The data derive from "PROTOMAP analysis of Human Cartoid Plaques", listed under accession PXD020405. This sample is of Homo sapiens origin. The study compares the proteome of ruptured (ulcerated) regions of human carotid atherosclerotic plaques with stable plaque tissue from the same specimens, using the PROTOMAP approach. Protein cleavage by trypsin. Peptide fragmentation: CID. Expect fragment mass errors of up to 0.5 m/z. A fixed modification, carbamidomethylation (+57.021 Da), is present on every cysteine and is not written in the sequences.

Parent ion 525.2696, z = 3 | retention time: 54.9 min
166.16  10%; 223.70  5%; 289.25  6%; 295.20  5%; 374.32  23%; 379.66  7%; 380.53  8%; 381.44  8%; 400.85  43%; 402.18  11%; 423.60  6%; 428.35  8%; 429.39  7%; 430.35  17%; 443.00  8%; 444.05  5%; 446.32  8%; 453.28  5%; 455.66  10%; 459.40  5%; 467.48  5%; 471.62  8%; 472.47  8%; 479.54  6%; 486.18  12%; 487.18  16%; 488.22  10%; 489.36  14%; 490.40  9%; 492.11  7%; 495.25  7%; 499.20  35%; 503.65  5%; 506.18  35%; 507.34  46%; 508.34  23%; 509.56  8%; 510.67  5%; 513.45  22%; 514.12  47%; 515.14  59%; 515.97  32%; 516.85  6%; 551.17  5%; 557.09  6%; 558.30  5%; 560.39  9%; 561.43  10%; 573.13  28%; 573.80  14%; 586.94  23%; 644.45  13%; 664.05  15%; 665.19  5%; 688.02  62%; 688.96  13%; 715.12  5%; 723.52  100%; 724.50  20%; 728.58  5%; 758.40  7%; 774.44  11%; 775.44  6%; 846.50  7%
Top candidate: KASDAEGDVAALN(deam)RR, fairly high
PTMs: deamidation on N13 | Chemical formula: C63H108N22O25 | Calculated mass: 1572.7856 Da | Precursor mass error: +0.9 ppm | Intensity explained: 34% | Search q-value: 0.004 | From protein: Isoform 2 of Tropomyosin alpha-4 chain (TPM4, P67936-2) | Position in protein: 77-91 | Residues the ladder does not order: A5-E6, G7-D8, V9-L12
Annotated peaks:
723.52: y14^2
688.02: y13^2
400.85: y7^2
499.20: b11-H2O^2
586.94: y11^2
487.18: y9^2
644.45: y12^2
774.44: b8
402.18: b4
166.16: y2^2
446.32: y3
775.44: b8+i